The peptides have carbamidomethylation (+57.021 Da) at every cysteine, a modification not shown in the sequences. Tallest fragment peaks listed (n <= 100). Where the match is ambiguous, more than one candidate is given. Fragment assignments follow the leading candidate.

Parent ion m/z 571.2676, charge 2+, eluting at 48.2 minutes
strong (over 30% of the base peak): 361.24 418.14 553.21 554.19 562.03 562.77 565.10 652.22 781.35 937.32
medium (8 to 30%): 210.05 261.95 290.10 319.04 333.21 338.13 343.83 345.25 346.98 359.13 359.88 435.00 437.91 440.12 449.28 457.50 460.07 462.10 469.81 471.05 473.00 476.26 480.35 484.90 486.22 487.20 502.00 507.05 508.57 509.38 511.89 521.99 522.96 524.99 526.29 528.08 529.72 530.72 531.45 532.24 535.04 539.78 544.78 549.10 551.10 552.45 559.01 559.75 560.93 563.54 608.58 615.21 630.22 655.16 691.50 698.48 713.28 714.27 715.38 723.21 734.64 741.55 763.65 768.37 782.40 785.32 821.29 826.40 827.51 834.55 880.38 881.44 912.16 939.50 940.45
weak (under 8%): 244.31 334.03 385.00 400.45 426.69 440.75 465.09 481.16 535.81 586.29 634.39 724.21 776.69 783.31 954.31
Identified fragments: 290.10 [y2]; 418.14 [y4]; 565.10 [y5]; 652.22 [y6]; 781.35 [y7]; 880.38 [y8]; 440.75 [y8^2+]; 937.32 [y9]; 261.95 [b3]; 634.39 [y6-18]; 333.21 [a4]; 361.24 [y3 or b4]; 562.03 [parent-18^2+]; 782.40 [y7 13C]; 881.44 [y8 13C]
Proposed peptides: {"GFGVESFGADR": "firm, 99%"}
Mods: none
Molecular formula: C50H72N14O17
Calculated monoisotopic mass: 1140.5200 Da
Share of listed intensity explained: 29%
Cleavages seen: 7 of 10
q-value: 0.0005
Neutral mass: 1140.521 Da

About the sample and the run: Digested with trypsin. How were the ions fragmented? By CID. Low-resolution MS/MS; allow 0.5 m/z on fragment masses.